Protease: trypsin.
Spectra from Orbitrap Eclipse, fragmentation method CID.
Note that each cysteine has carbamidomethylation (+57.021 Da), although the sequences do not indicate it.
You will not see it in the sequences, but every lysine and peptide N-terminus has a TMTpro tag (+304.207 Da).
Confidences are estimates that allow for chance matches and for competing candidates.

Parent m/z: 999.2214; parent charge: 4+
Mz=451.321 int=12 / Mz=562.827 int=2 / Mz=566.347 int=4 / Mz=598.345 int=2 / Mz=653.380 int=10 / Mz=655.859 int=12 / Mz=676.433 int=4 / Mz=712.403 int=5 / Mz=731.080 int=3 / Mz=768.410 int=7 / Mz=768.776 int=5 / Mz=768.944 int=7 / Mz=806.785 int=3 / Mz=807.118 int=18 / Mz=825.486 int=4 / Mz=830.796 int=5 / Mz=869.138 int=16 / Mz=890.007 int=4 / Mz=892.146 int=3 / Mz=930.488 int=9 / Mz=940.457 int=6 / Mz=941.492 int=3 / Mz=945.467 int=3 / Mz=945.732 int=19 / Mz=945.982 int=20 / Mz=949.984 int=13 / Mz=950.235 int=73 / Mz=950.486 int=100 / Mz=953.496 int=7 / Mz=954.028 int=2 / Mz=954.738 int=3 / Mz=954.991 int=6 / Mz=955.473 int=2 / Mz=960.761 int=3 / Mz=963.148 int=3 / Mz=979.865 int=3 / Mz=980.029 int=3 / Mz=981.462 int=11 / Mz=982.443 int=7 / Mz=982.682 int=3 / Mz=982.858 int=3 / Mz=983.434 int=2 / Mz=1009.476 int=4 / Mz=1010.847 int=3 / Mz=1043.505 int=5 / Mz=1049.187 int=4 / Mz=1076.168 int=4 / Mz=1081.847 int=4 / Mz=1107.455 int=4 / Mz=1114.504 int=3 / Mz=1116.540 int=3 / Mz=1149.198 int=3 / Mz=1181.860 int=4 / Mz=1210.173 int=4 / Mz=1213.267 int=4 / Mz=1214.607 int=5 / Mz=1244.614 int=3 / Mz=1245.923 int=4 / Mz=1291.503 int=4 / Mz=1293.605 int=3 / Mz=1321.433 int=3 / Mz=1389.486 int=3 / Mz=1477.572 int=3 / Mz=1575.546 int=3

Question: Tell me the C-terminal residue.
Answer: Lysine, i.e. K.

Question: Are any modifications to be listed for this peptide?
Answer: Modified: yes (phosphorylation on S18 and phosphorylation on S20).

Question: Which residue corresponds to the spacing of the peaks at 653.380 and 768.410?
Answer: Measured gap 115.030 versus residue mass 115.027: a match to aspartate (D).

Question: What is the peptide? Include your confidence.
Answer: EKEEADLLLEQQRLDADS[Phospho]DS[Phospho]GDDSDK, near certain, 99%

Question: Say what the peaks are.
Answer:
451.321: y1
566.347: y2
653.380: y3
768.410: y4
940.457: y6
1107.455: y7
1389.486: y9
1575.546: y11
562.827: b4^2
598.345: b5^2
655.859: b6^2
712.403: b7^2
768.944: b8^2
825.486: b9^2
890.007: b10^2
954.028: b11^2
731.080: b13^3
768.776: b14^3
1210.173: b15^2
807.118: b15^3
830.796: b16^3
869.138: b17^3
963.148: b19^3
1076.168: b22^3
1114.504: b23^3
1181.860: b25^3
1009.476: y7-H3PO4
1291.503: y9-H3PO4
1477.572: y11-H3PO4
1293.605: y20-H3PO4^2